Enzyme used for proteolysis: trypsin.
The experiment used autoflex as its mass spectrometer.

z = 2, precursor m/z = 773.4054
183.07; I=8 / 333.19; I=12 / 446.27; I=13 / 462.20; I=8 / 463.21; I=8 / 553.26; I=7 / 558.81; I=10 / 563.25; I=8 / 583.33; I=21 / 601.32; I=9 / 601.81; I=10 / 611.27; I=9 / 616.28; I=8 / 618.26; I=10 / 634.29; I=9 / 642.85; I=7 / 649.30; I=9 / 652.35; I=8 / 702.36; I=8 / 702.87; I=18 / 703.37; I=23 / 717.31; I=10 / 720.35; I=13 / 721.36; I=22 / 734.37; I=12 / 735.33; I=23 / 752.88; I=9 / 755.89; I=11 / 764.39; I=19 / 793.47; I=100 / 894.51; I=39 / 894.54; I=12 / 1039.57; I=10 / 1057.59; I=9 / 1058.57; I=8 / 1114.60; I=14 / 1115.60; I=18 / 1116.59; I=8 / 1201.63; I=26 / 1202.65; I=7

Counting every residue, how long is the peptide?
Residue count: 15.

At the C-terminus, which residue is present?
R, that is, arginine.

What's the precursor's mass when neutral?
The expression (m/z − 1.00728) × 2 evaluates to 1544.796 Da.

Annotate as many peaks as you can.
333.19 y(3) +SAR, 446.27 y(4) +L, 583.33 y(5) +H, 793.47 y(7) +PL, 894.51 y(8) +T, 1057.59 y(9) +Y, 1114.60 y(10) +G, 1201.63 y(11) +S, 601.32 y(11)²⁺, 702.36 y(13)²⁺ +TT, 1039.57 y(9)-H2O, 642.85 y(12)-H2O²⁺, 634.29 b(7)-H2O, 735.33 b(8)-H2O, 764.39 p-H2O²⁺, 1115.60 y(10) M+1

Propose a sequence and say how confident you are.
1. AATTSGYTPLHLSAR, 0.99

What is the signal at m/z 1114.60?
The peak at m/z 1114.60 belongs to y(10), i.e. the last 10 residues (GYTPLHLSAR), charge 1+.

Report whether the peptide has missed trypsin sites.
None present.

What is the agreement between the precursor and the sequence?
The error is +1.0 ppm relative to the theoretical m/z of 773.4046.

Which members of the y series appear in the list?
y3, y4, y5, y7, y8, y9, y10, y11 and y13.